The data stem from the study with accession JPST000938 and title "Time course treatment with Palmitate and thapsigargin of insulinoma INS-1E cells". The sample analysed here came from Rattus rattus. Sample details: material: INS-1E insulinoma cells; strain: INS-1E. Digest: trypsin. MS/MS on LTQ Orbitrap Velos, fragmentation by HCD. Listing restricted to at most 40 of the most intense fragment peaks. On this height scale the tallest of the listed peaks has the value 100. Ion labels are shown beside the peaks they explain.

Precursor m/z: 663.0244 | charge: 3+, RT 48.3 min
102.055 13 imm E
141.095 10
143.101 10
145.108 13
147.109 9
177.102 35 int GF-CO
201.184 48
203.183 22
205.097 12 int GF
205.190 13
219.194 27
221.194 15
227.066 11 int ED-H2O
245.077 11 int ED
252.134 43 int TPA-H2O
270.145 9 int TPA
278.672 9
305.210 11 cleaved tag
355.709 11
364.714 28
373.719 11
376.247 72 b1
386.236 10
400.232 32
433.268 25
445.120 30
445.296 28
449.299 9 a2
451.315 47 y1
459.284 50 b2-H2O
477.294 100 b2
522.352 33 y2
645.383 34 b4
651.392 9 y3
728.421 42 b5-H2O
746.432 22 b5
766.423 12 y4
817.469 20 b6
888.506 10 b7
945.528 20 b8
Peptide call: [iTRAQ8plex]-ATPATAAGFEDEAK[iTRAQ8plex] (near certain)
Elemental formula: C73[13C]14H139N21[15N]2O29
Calculated monoisotopic mass: 1986.0519 Da
Matched intensity: 64%
Backbone bonds with an ion: 11 of 13
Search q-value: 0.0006
Order not fixed by the main ion series: P3-A4, F9-E10